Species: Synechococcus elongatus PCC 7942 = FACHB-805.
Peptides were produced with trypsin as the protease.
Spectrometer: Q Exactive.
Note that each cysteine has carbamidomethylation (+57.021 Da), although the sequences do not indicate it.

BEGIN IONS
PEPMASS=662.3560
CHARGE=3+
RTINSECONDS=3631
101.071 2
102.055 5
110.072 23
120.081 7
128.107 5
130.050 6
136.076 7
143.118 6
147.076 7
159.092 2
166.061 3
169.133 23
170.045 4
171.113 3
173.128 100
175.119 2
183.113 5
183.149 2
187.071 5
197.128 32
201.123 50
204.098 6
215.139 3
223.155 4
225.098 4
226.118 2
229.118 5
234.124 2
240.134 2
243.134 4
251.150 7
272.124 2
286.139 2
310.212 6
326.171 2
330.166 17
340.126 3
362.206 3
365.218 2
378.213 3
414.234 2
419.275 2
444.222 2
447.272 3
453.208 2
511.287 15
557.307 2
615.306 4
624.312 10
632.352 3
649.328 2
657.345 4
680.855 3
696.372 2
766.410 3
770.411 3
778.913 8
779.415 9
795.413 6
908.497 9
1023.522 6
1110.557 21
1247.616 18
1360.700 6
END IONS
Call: SLEVPVIHSDLYNRPVF
Posterior probability: 0.99
Other candidates: none close
Molecular formula: C92H141N23O26
Calculated mass: 1984.0418 Da
Mass error: +2.2 ppm
Intensity explained: 80%
Bond coverage: 11 of 16
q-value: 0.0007
Observed mass: 1984.046 Da
Termini: one end was not made by the enzyme
Peak identities:
m/z 362.206: y3
m/z 632.352: y5
m/z 795.413: y6
m/z 908.497: y7
m/z 1023.522: y8
m/z 1110.557: y9
m/z 1247.616: y10
m/z 624.312: y10^2
m/z 1360.700: y11
m/z 680.855: y11^2
m/z 778.913: y13^2
m/z 201.123: b2
m/z 330.166: b3
m/z 615.306: y10-18^2
m/z 183.113: b2-18
m/z 173.128: a2
m/z 169.133: internal VP-28
m/z 197.128: internal VP
m/z 215.139: internal LE-28
m/z 223.155: internal IH-28
m/z 225.098: internal HS
m/z 229.118: internal EV
m/z 243.134: internal LE
m/z 251.150: internal IH
m/z 310.212: internal PVI
m/z 326.171: internal EVP
m/z 340.126: internal HSD
m/z 447.272: internal PVIH
m/z 453.208: internal IHSD
m/z 649.328: internal PVIHSD
m/z 102.055: imm(E)
m/z 110.072: imm(H)
m/z 120.081: imm(F)
m/z 136.076: imm(Y)
m/z 779.415: y13^2 M+1